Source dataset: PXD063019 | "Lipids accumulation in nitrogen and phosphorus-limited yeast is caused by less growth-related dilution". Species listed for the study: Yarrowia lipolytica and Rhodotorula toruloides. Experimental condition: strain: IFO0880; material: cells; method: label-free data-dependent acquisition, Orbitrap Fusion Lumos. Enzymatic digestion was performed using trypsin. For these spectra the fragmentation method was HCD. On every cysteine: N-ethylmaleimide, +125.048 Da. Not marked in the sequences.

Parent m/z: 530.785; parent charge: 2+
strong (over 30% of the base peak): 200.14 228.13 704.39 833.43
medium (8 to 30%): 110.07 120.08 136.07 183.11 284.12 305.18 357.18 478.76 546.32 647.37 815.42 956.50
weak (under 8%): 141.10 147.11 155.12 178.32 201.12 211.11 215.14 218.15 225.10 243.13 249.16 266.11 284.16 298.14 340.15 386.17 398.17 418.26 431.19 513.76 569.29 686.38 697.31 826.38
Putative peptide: NLEGTGALSAK [secure]
Formula: C44H77N13O17
Explained intensity: 69%
Neutral mass: 1059.555 Da
Peak assignments: 147.11 (y1); 200.14 (a2); 201.12 (y2-NH3); 211.11 (b2-NH3); 215.14 (int(LE-CO)); 218.15 (y2); 228.13 (b2); 243.13 (int(LE)); 305.18 (y3); 340.15 (b3-NH3); 357.18 (b3); 418.26 (y4); 546.32 (y6); 647.37 (y7); 686.38 (y8-H2O); 704.39 (y8); 815.42 (y9-H2O); 826.38 (b9-NH3); 833.43 (y9)